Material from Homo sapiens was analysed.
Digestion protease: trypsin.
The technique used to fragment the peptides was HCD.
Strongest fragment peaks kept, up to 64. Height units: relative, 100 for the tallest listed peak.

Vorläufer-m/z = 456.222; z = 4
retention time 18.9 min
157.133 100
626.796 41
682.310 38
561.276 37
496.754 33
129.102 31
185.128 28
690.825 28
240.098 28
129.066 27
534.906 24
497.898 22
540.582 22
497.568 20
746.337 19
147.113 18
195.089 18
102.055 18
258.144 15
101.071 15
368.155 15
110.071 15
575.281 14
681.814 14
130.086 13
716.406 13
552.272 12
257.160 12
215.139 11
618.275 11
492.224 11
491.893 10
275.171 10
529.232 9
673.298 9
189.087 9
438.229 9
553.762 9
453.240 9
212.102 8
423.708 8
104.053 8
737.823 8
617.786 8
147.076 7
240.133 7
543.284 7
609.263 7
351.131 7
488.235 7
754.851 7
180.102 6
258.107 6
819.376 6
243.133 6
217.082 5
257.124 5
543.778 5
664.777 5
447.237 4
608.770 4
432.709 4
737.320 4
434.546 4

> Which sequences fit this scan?
ALEQQMESHREAHQK
Reliability: confident, 99%
Competing matches: n/a

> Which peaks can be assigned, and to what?
imm(Q): 101.071
imm(E): 102.055
imm(M): 104.053
imm(H): 110.071
y1-H2O: 129.102
y1-NH3: 130.086
y1: 147.113
a2: 157.133
b2: 185.128
internal ES-CO: 189.087
internal LE-CO: 215.139
internal ES: 217.082
internal EQ-H2O: 240.098
internal LE: 243.133
internal QQ: 257.124
y2-H2O: 257.160
internal EQ: 258.107
y2-NH3: 258.144
y2: 275.171
y7++: 453.240
y8++: 496.754
b5-H2O: 552.272
y9++: 561.276
y10-H2O++: 617.786
y10++: 626.796
y11-H2O++: 681.814
y11-NH3++: 682.310
y11++: 690.825
y12-NH3++: 746.337
y12++: 754.851
y13++: 819.376